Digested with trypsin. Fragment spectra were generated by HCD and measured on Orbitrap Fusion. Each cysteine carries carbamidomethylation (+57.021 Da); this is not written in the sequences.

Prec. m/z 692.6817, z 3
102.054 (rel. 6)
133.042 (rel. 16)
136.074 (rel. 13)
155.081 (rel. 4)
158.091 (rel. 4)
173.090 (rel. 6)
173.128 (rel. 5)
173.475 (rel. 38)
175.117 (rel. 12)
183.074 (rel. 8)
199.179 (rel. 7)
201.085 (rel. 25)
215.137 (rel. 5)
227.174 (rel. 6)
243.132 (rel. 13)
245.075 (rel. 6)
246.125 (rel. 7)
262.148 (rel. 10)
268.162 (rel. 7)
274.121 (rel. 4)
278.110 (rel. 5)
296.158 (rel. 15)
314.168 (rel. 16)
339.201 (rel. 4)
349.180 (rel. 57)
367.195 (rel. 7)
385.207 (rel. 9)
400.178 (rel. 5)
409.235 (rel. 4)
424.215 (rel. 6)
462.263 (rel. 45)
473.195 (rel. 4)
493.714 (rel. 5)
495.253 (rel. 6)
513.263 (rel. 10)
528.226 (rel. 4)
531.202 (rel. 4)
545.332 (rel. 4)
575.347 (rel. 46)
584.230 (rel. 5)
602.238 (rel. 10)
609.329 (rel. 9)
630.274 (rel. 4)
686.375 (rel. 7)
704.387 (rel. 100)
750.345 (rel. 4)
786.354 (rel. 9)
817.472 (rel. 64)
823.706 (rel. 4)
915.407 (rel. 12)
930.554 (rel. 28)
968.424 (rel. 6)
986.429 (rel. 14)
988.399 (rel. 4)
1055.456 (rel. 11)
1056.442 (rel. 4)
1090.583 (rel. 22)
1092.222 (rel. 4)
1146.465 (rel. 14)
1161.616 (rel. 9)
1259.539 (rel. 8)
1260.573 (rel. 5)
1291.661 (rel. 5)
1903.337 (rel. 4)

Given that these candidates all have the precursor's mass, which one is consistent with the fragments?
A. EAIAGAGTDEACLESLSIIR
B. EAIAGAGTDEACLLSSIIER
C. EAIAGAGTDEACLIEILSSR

Result: C, EAIAGAGTDEACLIEILSSR.

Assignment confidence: confident
Identified fragments:
m/z 704.387: y6+
m/z 817.472: y7+
m/z 349.180: y3+
m/z 575.347: y5+
m/z 462.263: y4+
m/z 930.554: y8+
m/z 201.085: b2+
m/z 1090.583: y9+
m/z 314.168: b3+
m/z 133.042: imm C(cam)
m/z 296.158: b3-H2O+
m/z 1146.465: b12+
m/z 986.429: b11+
m/z 243.132: int. IE
m/z 175.117: y1+
m/z 262.148: y2+
m/z 513.263: b6+
m/z 786.354: b9+
m/z 385.207: b4+
m/z 1161.616: y10+
m/z 183.074: b2-H2O+
m/z 1259.539: b13+
m/z 199.179: int. LI-CO
m/z 367.195: b4-H2O+
m/z 686.375: y6-H2O+
m/z 246.125: int. CL-CO
m/z 173.090: a2+
m/z 495.253: b6-H2O+
m/z 102.054: a1+
m/z 424.215: b5-H2O+
m/z 968.424: b11-H2O+
m/z 227.174: int. LI
m/z 245.075: int. DE
m/z 215.137: int. IE-CO
m/z 158.091: y1-NH3+
m/z 409.235: y7++
m/z 274.121: int. CL